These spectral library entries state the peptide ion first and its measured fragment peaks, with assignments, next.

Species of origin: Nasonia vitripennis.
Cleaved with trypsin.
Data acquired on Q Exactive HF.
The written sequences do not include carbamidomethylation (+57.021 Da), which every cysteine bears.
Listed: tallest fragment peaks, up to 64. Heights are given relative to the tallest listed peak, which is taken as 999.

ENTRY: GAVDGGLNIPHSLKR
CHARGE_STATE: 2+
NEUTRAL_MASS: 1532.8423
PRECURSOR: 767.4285
"m/z","RelativeIntensity","Ion"
"110.071","552","imm(H)"
"120.081","140",""
"129.102","265",""
"136.075","132",""
"173.092","118",""
"175.119","459","y1"
"177.101","105",""
"183.077","87",""
"228.133","90","b3"
"245.076","187",""
"258.098","83",""
"275.124","197",""
"288.202","309",""
"298.102","130",""
"303.214","80","y2"
"311.170","94",""
"329.181","98",""
"374.118","84",""
"437.227","128",""
"438.231","146",""
"453.222","145",""
"503.324","83","y4"
"504.275","112",""
"596.352","254","y11++"
"600.290","102",""
"608.289","82",""
"609.295","214",""
"616.788","105",""
"617.294","114",""
"632.337","198",""
"653.862","121","y12++"
"703.401","108","y13++"
"710.334","92",""
"737.441","999","y6"
"739.377","163",""
"747.363","386",""
"757.877","124",""
"758.370","188",""
"758.860","209",""
"797.420","104","b9"
"841.421","100",""
"842.427","104",""
"860.446","257",""
"879.352","80",""
"942.467","237",""
"943.473","293",""
"957.450","95",""
"958.455","141",""
"961.493","456",""
"964.570","239","y8"
"994.386","171",""
"1079.521","197",""
"1080.529","337",""
"1090.536","206",""
"1094.503","94",""
"1095.515","188",""
"1107.471","215",""
"1134.672","81","y10"
"1191.698","130","y11"
"1206.538","110",""
"1217.580","143",""
"1219.581","81",""
"1306.720","161","y12"
"1334.603","99",""
Match confidence: 99%

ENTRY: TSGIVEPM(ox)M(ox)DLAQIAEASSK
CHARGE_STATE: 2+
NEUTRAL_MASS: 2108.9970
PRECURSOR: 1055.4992
"m/z","RelativeIntensity","Ion"
"147.113","207","y1"
"175.119","413",""
"185.092","94",""
"201.123","88",""
"204.086","270",""
"226.119","86",""
"228.134","96",""
"229.119","101",""
"244.165","95",""
"246.109","209","b3"
"258.145","87","int. SGI"
"291.166","198",""
"331.197","293","a4"
"338.182","267",""
"341.181","84","b4-H2O"
"359.192","246","b4"
"381.175","93",""
"392.213","88","y4"
"433.167","85",""
"468.254","195",""
"521.257","88","y5"
"569.288","102","b6-H2O"
"574.284","246","y6-H2O"
"592.298","255","y6"
"632.302","262",""
"671.333","999",""
"692.339","191",""
"730.356","108","y14-CH4SO++"
"742.374","507",""
"762.356","805","y14++"
"833.447","151","y8"
"857.406","264",""
"904.465","275","y9"
"933.445","94",""
"962.466","96",""
"971.002","175",""
"997.500","86",""
"1003.469","86",""
"1020.469","103",""
"1036.557","95",""
"1037.518","254",""
"1038.509","85",""
"1044.506","93",""
"1046.502","361","prec-H2O++"
"1048.475","97",""
"1064.516","91",""
"1091.594","105",""
"1132.568","204","y11"
"1149.506","100",""
"1151.586","189",""
"1189.577","95",""
"1191.557","91",""
"1203.585","88",""
"1288.667","88",""
"1306.621","184",""
"1374.716","266",""
"1395.695","230",""
"1459.699","558","y14-CH4SO"
"1473.665","104",""
"1523.700","632","y14"
"1537.661","256",""
"1588.808","186",""
"1589.822","232",""
"1652.768","203","y15"
Match confidence: 90%